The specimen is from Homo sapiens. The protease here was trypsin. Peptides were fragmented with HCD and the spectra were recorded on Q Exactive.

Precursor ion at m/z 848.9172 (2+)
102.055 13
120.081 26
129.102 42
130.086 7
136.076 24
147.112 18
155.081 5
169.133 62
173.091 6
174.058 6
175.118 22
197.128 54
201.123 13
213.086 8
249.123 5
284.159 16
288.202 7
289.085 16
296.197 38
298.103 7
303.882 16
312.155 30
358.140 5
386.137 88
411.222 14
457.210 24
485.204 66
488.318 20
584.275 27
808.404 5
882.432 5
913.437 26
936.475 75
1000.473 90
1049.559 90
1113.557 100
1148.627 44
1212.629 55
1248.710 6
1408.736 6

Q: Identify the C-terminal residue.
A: Residue: arginine (R).

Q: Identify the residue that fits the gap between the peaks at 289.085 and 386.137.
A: The separation is 97.052, consistent with proline (P) at residue mass 97.053.

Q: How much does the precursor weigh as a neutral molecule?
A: (m/z − 1.00728) × 2 = 1695.820 Da.

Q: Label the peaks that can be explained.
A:
- 175.12: y1
- 288.20: y2
- 488.32: y4
- 913.44: y7
- 1000.47: y8
- 1113.56: y9
- 1212.63: y10
- 1408.74: y12
- 174.06: b1
- 289.09: b2
- 386.14: b3
- 485.20: b4
- 584.28: b5
- 936.48: y8-CH4SO
- 1049.56: y9-CH4SO
- 1148.63: y10-CH4SO
- 358.14: a3
- 457.21: a4
- 169.13: internal PV-CO
- 197.13: internal PV
- 201.12: internal LS
- 213.09: internal DP
- 296.20: internal PVV
- 312.16: internal DPV
- 411.22: internal DPVV
- 136.08: immonium Y

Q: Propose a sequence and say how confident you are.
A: [Acetyl]-MDPVVLSYM[Oxidation]DSLLR
Match probability: 99%

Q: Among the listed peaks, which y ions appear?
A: y1, y2, y4, y7, y8, y9, y10 and y12.

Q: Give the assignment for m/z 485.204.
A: m/z 485.204 is identified as b4, representing the first 4 residues (MDPV), charge 1+.

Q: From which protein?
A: Sentrin-specific protease 8 (SENP8, Q96LD8), residues 1 to 14.

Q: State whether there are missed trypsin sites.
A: It has none.